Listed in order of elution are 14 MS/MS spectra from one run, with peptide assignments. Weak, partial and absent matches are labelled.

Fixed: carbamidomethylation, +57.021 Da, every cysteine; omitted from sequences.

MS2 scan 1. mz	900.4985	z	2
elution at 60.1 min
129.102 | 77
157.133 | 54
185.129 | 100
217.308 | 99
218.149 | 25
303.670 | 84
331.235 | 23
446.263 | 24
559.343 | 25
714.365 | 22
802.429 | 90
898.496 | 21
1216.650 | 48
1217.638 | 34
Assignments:
m/z 218.149: y2+
m/z 331.235: y3+
m/z 446.263: y4+
m/z 559.343: y5+
m/z 802.429: y8+
m/z 1216.650: y12+
m/z 185.129: b2+
m/z 898.496: b9+
m/z 129.102: y1-H2O+
m/z 157.133: a2+
Rank 1: ALVNGKDTVVGADIDLAK via the M+1 peak (good, 90%)

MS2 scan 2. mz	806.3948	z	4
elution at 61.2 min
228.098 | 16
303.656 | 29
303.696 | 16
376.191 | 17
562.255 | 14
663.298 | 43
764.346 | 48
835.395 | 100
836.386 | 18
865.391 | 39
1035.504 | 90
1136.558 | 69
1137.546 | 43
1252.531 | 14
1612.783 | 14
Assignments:
m/z 376.191: y3+
m/z 562.255: y5+
m/z 663.298: y6+
m/z 764.346: y7+
m/z 835.395: y8+
m/z 1035.504: y10+
m/z 1136.558: y11+
m/z 1612.783: y15+
m/z 1137.546: b23++
m/z 228.098: b3-H2O+
Rank 1: ASSSGSN(deam)GIFATDKATIYANKTSIATTADNSR via the M+1 peak (good, 85%)

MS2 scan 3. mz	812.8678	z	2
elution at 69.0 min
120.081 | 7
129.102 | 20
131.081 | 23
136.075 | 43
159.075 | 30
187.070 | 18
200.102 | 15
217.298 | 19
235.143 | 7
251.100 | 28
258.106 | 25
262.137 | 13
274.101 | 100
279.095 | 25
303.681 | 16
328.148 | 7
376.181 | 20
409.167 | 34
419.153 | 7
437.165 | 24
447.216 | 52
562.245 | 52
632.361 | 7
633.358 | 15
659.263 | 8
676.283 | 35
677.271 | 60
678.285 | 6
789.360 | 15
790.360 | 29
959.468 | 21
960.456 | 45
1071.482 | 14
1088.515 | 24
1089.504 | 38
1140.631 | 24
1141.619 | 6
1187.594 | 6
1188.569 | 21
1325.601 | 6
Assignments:
m/z 262.137: y2+
m/z 376.181: y3+
m/z 447.216: y4+
m/z 562.245: y5+
m/z 677.271: y6+
m/z 790.360: y7+
m/z 960.456: y9+
m/z 1089.504: y10+
m/z 1188.569: y11+
m/z 159.075: b2+
m/z 274.101: b3+
m/z 437.165: b4+
m/z 129.102: y1-H2O+
m/z 659.263: y6-H2O+
m/z 1071.482: y10-H2O+
m/z 419.153: b4-H2O+
m/z 131.081: a2+
m/z 409.167: a4+
m/z 187.070: int AD
m/z 251.100: int DY-CO
m/z 279.095: int DY
m/z 136.075: imm(Y)
Rank 1: SADYVEGLIN(deam)DANDK (firm, 98%)

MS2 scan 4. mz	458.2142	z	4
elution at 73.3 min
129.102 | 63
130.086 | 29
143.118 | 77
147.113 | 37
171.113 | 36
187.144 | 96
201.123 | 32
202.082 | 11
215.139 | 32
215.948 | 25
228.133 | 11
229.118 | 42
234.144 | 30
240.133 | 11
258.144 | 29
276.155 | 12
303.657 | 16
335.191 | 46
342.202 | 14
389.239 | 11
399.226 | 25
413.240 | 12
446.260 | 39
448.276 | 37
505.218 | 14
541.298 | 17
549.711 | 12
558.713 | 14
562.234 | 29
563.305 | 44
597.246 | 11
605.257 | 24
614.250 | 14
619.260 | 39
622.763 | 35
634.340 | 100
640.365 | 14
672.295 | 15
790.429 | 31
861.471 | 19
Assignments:
m/z 147.113: y1+
m/z 276.155: y2+
m/z 389.239: y3+
m/z 446.260: y4+
m/z 622.763: y11++
m/z 672.295: y12++
m/z 215.139: b2+
m/z 129.102: y1-H2O+
m/z 130.086: y1-NH3+
m/z 258.144: y2-H2O+
m/z 614.250: y11-NH3++
m/z 187.144: a2+
Rank 1: TLNSAVANAENNFGLEK plus a calcium ion in place of two protons (+37.947 Da), site not determined (tentative, 40%)

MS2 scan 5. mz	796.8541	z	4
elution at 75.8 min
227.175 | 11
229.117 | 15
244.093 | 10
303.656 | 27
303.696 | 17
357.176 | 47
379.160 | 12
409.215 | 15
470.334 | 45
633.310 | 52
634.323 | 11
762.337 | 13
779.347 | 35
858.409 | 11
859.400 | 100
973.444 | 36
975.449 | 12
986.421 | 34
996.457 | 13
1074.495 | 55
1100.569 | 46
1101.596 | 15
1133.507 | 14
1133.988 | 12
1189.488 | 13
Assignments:
m/z 409.215: y3+
m/z 633.310: y5+
m/z 859.400: y7+
m/z 973.444: y8+
m/z 1074.495: y9+
m/z 858.409: y14++
m/z 996.457: y16++
m/z 1133.507: y18++
m/z 229.117: b2+
m/z 357.176: b3+
m/z 1189.488: y19-NH3++
m/z 244.093: int DQ
Rank 1: IDQFN(deam)GLENCFEYHNQVTNPESHFSR via the M+1 peak (tentative, 55%); else IDQFNGLEN(deam)CFEYHNQVTNPESHFSR via the M+1 peak (speculative, 20%); else IDQFNGLENCFEYHNQVTNPESHFSR via the M+2 peak (speculative, 15%)
A deamidated peptide is hard to tell from a heavier isotope of the unmodified one.

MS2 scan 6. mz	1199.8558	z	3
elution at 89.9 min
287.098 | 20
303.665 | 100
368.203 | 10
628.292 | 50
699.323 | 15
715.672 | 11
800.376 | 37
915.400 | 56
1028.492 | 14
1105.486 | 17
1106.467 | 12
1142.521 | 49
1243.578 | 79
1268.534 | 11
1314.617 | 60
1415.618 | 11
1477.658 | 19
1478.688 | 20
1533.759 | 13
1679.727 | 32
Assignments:
m/z 628.292: y6+
m/z 699.323: y7+
m/z 800.376: y8+
m/z 915.400: y9+
m/z 1028.492: y10+
m/z 1142.521: y11+
m/z 1243.578: y12+
m/z 1314.617: y13+
m/z 1477.658: y14+
m/z 1679.727: y16+
m/z 287.098: b3+
m/z 1105.486: b11+
m/z 1268.534: b12+
m/z 1415.618: b13+
Rank 1: DNGLSKGNGFDYFQSASESDYATNLDTASSSGYK via the M+1 peak (good, 85%)

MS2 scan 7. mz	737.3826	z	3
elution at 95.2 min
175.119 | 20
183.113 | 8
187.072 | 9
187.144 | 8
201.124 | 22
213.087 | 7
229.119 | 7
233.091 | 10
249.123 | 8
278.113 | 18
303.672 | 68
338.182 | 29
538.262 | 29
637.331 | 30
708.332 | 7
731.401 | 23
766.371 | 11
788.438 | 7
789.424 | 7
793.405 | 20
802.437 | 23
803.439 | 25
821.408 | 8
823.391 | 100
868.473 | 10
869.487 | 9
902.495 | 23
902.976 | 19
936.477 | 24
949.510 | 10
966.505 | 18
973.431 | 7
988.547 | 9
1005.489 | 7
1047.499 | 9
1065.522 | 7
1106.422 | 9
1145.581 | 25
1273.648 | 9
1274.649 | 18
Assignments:
m/z 175.119: y1+
m/z 338.182: y2+
m/z 538.262: y4+
m/z 637.331: y5+
m/z 766.371: y6+
m/z 823.391: y7+
m/z 936.477: y8+
m/z 902.495: y15++
m/z 966.505: y16++
m/z 278.113: b2+
m/z 788.438: b6+
m/z 1145.581: b9+
m/z 1273.648: b10+
m/z 1047.499: y9-NH3+
m/z 187.072: int GE
m/z 201.124: int EV-CO
m/z 229.119: int EV
m/z 1274.649: b10+ M+1
Rank 1: YNQLLRIEDQLGEVAEYR via the M+1 peak (firm, 99%)

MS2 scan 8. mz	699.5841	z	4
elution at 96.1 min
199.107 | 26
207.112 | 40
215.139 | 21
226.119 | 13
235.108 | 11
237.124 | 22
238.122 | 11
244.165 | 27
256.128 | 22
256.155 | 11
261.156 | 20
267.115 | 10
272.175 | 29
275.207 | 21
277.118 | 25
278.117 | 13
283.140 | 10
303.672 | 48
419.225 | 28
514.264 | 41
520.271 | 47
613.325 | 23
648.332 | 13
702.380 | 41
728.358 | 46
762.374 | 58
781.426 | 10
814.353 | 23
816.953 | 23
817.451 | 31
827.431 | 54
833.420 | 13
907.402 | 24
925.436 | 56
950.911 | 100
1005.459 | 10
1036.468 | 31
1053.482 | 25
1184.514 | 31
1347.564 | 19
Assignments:
m/z 261.156: y2+
m/z 419.225: y4+
m/z 520.271: y5+
m/z 648.332: y6+
m/z 762.374: y7+
m/z 925.436: y8+
m/z 1053.482: y9+
m/z 514.264: b5+
m/z 613.325: b6+
m/z 728.358: b7+
m/z 827.431: b8+
m/z 1036.468: y9-NH3+
m/z 283.140: b3-NH3+
m/z 272.175: a3+
m/z 207.112: int AY-CO
m/z 235.108: int AY
m/z 277.118: int FE
Rank 1: GNKDVVDVFEATTAYMQYNQTGTNK via the M+1 peak (firm, 99%)

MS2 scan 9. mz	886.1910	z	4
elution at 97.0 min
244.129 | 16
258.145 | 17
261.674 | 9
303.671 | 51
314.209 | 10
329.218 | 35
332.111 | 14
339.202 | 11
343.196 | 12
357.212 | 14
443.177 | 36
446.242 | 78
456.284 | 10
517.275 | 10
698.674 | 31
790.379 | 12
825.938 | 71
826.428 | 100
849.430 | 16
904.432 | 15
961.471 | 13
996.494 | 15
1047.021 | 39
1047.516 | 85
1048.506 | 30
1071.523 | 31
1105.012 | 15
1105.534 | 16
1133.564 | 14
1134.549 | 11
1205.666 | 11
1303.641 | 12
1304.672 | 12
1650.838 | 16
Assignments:
m/z 849.430: y8+
m/z 996.494: y9+
m/z 1133.564: y10+
m/z 1303.641: y12+
m/z 1650.838: y15+
m/z 825.938: y15++
m/z 1047.021: y19++
m/z 258.145: b3+
m/z 357.212: b4+
m/z 456.284: b5+
m/z 1071.523: b11+
m/z 339.202: b4-H2O+
m/z 329.218: a4+
m/z 244.129: int SGV
m/z 332.111: int DTD
m/z 343.196: int SGVV
m/z 443.177: int DPET
m/z 1047.516: y19++ M+1
Rank 1: LSGVVNGIDTDLFDPETDPHLAVHFSKDDLSGK via the M+3 peak (good, 85%); else LSGVVN(deam)GIDTDLFDPETDPHLAVHFSKDDLSGK via the M+2 peak (speculative, 5%)
A deamidated peptide is hard to tell from a heavier isotope of the unmodified one.

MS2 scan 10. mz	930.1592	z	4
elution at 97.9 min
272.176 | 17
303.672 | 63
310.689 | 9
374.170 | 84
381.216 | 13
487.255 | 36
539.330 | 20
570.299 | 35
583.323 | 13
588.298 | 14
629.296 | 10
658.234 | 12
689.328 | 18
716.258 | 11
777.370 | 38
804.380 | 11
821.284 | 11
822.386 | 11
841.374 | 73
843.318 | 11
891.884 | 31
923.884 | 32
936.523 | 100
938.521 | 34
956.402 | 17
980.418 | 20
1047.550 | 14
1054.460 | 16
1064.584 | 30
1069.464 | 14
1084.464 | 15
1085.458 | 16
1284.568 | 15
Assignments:
m/z 381.216: y3+
m/z 629.296: y5+
m/z 841.374: y7+
m/z 956.402: y8+
m/z 1084.464: y9+
m/z 923.884: y15++
m/z 980.418: y16++
m/z 689.328: b6+
m/z 777.370: y7-CH4SO+
m/z 891.884: y15-CH4SO++
m/z 374.170: int PFE
m/z 487.255: int PFEL
m/z 588.298: int PFELT
Rank 1: AMPFELTYADDNNQFLYYNNAHQDPDTM(ox)YAK via the M+1 peak (fair, 80%)

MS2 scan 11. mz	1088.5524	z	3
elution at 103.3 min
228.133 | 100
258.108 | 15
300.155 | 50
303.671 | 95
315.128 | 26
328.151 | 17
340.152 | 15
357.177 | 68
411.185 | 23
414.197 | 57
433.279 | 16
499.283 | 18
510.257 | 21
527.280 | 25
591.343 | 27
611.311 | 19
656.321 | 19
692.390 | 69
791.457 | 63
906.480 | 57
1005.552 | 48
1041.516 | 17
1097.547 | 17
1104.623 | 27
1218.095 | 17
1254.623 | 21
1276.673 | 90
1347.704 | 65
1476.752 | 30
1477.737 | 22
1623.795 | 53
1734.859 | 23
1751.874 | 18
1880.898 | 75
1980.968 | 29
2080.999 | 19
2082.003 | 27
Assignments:
m/z 433.279: y4+
m/z 591.343: y6+
m/z 692.390: y7+
m/z 791.457: y8+
m/z 906.480: y9+
m/z 1005.552: y10+
m/z 1104.623: y11+
m/z 1276.673: y13+
m/z 1347.704: y14+
m/z 1476.752: y15+
m/z 1623.795: y16+
m/z 1751.874: y17+
m/z 1880.898: y18+
m/z 2080.999: y20+
m/z 1097.547: y21++
m/z 1254.623: y24++
m/z 228.133: b2+
m/z 357.177: b3+
m/z 414.197: b4+
m/z 527.280: b5+
m/z 656.321: b6+
m/z 1734.859: y17-NH3+
m/z 340.152: b3-NH3+
m/z 510.257: b5-NH3+
m/z 499.283: a5+
m/z 258.108: int QE
m/z 300.155: int IEG
m/z 315.128: int GQE
m/z 2082.003: y20+ M+1
Rank 1: NIEGLEVGQEITVEQFEAGDVVDVTGTTKGK via the M+1 peak (firm, 99%)

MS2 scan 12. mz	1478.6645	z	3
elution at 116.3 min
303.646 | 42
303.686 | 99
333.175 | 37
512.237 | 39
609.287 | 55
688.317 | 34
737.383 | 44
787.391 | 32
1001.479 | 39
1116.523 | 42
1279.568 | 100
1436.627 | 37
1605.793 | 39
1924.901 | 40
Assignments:
m/z 333.175: y3+
m/z 609.287: y5+
m/z 737.383: y6+
m/z 1001.479: y8+
m/z 1116.523: y9+
m/z 1279.568: y10+
m/z 1605.793: b15+
m/z 1924.901: b18+
m/z 688.317: b7-H2O+
Rank 1: AIETAGYKPGEEVFLGFDCASSEFYDNGVYDYTKFEGEK via the M+1 peak (tentative, 45%); else AIETAGYKPGEEVFLGFDCASSEFYDN(deam)GVYDYTKFEGEK (speculative, 15%)
A deamidated peptide is hard to tell from a heavier isotope of the unmodified one.

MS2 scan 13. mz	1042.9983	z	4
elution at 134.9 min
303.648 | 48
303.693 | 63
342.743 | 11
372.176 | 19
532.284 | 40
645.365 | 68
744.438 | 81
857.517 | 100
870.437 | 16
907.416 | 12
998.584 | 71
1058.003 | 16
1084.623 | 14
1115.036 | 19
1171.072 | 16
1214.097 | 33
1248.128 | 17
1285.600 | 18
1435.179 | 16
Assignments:
m/z 532.284: y5+
m/z 645.365: y6+
m/z 744.438: y7+
m/z 857.517: y8+
m/z 870.437: y16++
m/z 1058.003: y19++
m/z 1171.072: y21++
Rank 1: GAGMGGGNDEREQTLNQLLIEMDGFEGNENIIVIAATNR + a sodium ion in place of a proton (+21.982 Da) (site open) (tentative, 40%)

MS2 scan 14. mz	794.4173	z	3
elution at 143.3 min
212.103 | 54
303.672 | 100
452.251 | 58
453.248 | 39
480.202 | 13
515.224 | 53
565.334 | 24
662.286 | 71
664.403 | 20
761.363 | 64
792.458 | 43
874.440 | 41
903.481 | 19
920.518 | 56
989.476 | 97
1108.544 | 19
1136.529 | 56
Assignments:
m/z 452.251: y4+
m/z 565.334: y5+
m/z 664.403: y6+
m/z 792.458: y7+
m/z 920.518: y8+
m/z 515.224: b4+
m/z 662.286: b5+
m/z 761.363: b6+
m/z 874.440: b7+
m/z 989.476: b8+
m/z 1136.529: b9+
m/z 903.481: y8-NH3+
m/z 1108.544: b19-H2O++
m/z 212.103: int PN
m/z 453.248: int PNIQ
Rank 1: DYVHFVLDFPNIQQVISFAK via the M+1 peak (firm, 98%)

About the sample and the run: The sample material stems from Streptococcus mutans serotype C. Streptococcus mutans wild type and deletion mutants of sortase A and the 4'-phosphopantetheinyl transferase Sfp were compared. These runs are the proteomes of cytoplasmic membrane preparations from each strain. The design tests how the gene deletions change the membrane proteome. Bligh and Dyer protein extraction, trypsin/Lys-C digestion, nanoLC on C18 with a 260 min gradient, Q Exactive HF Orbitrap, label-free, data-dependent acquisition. Sample details: material: cytoplasmic membrane; medium: Terleckyj defined medium; genotype: wild type. enzyme=trypsin. The instrument used was Q Exactive HF.